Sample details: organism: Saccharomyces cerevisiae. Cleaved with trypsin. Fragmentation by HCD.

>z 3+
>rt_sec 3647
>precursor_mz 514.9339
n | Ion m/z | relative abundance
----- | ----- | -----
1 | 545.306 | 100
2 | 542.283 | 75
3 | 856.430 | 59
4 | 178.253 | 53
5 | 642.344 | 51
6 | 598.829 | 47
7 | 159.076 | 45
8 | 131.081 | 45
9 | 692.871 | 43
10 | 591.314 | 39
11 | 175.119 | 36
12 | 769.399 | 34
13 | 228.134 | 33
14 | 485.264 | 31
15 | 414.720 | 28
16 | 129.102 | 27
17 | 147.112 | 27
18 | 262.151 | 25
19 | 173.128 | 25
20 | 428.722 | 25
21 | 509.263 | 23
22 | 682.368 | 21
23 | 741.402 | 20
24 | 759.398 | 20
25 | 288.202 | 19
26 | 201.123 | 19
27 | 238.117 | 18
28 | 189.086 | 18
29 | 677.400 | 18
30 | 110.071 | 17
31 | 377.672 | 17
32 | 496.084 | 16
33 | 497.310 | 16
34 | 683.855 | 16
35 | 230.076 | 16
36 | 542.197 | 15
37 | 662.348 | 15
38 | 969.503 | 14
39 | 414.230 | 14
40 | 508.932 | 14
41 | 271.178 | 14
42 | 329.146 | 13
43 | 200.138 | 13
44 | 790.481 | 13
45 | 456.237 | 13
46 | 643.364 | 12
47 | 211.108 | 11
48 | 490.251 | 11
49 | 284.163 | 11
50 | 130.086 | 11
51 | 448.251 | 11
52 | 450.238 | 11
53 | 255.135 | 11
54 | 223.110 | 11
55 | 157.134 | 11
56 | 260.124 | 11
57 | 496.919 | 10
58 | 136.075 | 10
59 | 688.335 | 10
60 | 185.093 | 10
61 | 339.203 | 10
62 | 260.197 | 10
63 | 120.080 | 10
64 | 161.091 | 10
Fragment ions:
- 110.071: imm(H)
- 131.081: a2
- 159.076: b2
- 161.091: int. TS-CO
- 173.128: int. SI-CO
- 175.119: y1
- 189.086: int. TS
- 201.123: int. SI
- 228.134: int. IN
- 260.124: b3
- 262.151: y2
- 284.163: int. PVS
- 329.146: b4-H2O
- 428.722: y8(2+)
- 448.251: y4
- 485.264: y9(2+)
- 508.932: p-H2O(3+)
- 509.263: p-NH3(3+)
- 542.283: y10(2+)
- 545.306: y5
- 598.829: y11(2+)
- 642.344: y12(2+)
- 682.368: y6
- 683.855: y13-H2O(2+)
- 692.871: y13(2+)
- 769.399: y7
- 856.430: y8
- 969.503: y9
Candidates, best first:
1. SATSINLSSHPVSSR | high
PTMs: none | Formula: C63H107N21O24 | Bonds covered: 12 of 14 | Observed mass: 1541.780 Da